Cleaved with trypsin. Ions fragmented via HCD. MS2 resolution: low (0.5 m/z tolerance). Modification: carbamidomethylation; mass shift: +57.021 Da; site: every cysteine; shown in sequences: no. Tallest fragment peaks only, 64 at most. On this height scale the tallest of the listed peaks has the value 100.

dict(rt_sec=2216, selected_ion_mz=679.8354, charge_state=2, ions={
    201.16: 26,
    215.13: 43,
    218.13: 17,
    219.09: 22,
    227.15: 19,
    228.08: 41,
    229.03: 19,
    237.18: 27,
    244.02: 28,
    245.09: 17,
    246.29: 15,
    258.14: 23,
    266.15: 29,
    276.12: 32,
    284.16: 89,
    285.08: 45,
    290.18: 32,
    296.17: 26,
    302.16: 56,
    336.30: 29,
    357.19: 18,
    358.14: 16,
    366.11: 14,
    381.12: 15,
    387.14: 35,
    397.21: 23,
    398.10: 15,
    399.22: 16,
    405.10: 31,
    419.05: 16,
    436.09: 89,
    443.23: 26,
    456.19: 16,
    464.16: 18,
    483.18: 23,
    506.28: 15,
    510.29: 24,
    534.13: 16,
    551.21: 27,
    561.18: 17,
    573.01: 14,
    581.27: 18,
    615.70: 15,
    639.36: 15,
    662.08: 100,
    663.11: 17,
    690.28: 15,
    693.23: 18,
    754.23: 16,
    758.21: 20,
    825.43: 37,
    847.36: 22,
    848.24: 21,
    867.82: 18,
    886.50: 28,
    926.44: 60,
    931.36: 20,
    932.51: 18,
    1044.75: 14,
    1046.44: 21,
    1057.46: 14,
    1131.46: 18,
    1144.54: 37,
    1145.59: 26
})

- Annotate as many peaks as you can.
    215.13 b2+
  266.15 y2-H2O+
  284.16 y2+
  302.16 b3+
  397.21 y3+
  506.28 a5+
  510.29 y4+
  534.13 b5+
  573.01 y10++
  639.36 y5+
  825.43 y7+
  926.44 y8+
  1057.46 y9+ or b10-H2O+
  1144.54 y10+
  1145.59 y10+ iso1

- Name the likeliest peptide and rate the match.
  DVSMTADELLHK [high, 99%]

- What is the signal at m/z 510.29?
  At m/z 510.29 the ion is y4+, which denotes the last 4 residues (LLHK), charge 1+.

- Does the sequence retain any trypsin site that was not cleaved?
  No missed cleavages.

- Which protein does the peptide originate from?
  Uncharacterized protein YhbD (yhbD, P97032), residues 108 to 119.

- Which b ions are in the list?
  b2, b3 and b5.